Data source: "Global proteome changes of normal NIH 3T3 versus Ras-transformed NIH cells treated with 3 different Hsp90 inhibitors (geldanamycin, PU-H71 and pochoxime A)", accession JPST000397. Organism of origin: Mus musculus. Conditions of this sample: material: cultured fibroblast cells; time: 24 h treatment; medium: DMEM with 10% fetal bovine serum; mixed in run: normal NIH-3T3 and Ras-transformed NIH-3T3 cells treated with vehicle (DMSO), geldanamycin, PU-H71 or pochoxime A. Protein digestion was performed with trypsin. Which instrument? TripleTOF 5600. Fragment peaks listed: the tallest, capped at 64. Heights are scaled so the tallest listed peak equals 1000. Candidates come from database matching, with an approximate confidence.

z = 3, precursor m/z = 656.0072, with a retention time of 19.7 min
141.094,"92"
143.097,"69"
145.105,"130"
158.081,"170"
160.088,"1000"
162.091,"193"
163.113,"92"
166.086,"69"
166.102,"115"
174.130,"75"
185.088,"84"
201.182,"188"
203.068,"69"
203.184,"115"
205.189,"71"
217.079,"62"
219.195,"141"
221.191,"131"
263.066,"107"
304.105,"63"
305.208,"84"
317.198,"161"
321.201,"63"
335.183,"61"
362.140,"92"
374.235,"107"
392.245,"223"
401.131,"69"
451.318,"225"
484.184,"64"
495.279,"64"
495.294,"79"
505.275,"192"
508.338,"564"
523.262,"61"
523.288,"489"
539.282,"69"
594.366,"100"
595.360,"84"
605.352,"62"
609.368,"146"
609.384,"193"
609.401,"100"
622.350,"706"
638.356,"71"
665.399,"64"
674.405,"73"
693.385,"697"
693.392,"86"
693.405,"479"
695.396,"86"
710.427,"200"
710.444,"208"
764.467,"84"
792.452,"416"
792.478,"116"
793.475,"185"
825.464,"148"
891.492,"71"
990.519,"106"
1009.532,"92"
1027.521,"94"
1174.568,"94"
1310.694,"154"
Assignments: {"y_1 +K[+304.2054]": 451.318, "y_2 +G": 508.338, "y_3 +T": 609.384, "y_4 +T": 710.427, "y_5 +D": 825.464, "y_7 +DS": 1027.521, "y_8 +M[+15.9949]": 1174.568, "b_1 +[+304.2054]-S": 392.245, "b_2 +M": 523.288, "b_3 +V": 622.350, "b_4 +A": 693.392, "b_5 +V": 792.452, "y_4-NH3": 693.405, "b_2-H2O": 505.275, "b_7-CH4SO": 990.519, "a_2": 495.294, "a_3": 594.366, "a_4": 665.399, "a_5": 764.467, "int DS": 203.068, "int VM[+15.9949]D": 362.140}
Match: [+304.2054]-SMVAVM[+15.9949]DSDTTGK[+304.2054]
P(correct): 99%
Mods: an iTRAQ 8-plex tag on the N-terminus, oxidation on M6 and an iTRAQ 8-plex tag on K13 | Chemical formula: C67[13C]14H140N20[15N]2O29S2 | Explained intensity: 44% | Protein: Calpain small subunit 1 (Capns1, O88456) | Measured neutral mass: 1965.000 Da | Residues the ladder does not order: D7-S8